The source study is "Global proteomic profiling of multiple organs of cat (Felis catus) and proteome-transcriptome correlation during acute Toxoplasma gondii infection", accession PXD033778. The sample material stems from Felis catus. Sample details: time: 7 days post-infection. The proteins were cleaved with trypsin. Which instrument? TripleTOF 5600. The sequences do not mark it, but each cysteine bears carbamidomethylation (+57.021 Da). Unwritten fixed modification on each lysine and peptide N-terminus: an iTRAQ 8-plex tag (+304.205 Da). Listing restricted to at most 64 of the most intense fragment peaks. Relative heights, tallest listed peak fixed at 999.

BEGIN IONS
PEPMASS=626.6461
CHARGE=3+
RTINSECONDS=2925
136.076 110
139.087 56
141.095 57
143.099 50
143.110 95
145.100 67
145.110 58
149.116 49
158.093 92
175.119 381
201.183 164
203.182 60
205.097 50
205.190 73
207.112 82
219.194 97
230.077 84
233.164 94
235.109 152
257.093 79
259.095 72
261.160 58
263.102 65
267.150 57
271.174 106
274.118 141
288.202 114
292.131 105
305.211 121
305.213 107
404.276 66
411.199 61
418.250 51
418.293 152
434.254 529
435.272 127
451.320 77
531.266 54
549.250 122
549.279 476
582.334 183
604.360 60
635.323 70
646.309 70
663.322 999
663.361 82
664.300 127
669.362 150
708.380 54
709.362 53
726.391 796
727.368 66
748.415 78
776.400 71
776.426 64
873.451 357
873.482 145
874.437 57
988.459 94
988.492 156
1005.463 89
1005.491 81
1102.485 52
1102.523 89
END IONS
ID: EDNLNDFGSFFLR
Match probability: 99%
Chemical formula: C78[13C]7H124N21[15N]O26 | Error: -5.2 ppm | Share of listed intensity explained: 69% | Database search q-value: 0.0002 | Source protein: PROP1-like PPR domain-containing protein (LRPPRC, A0ABI7XU63) | Residues whose order the peaks leave open: none
Annotated peaks: 158.093 (y1-NH3), 175.119 (y1), 205.097 (internal FG), 207.112 (internal SF-CO), 230.077 (internal DN), 233.164 (internal FL-CO), 235.109 (internal SF), 261.160 (internal FL), 263.102 (internal DF), 271.174 (y2-NH3), 288.202 (y2), 305.211 (whole tag), 418.250 (y3-NH3), 434.254 (b1), 435.272 (y3), 531.266 (b2-H2O), 549.279 (b2), 582.334 (y4), 635.323 (a3), 646.309 (b3-NH3), 663.322 (b3), 669.362 (y5), 708.380 (y6-H2O), 709.362 (y6-NH3), 726.391 (y6), 748.415 (a4), 776.400 (b4), 873.451 (y7), 988.459 (b6-NH3), 988.492 (y8), 1005.491 (b6), 1102.523 (y9)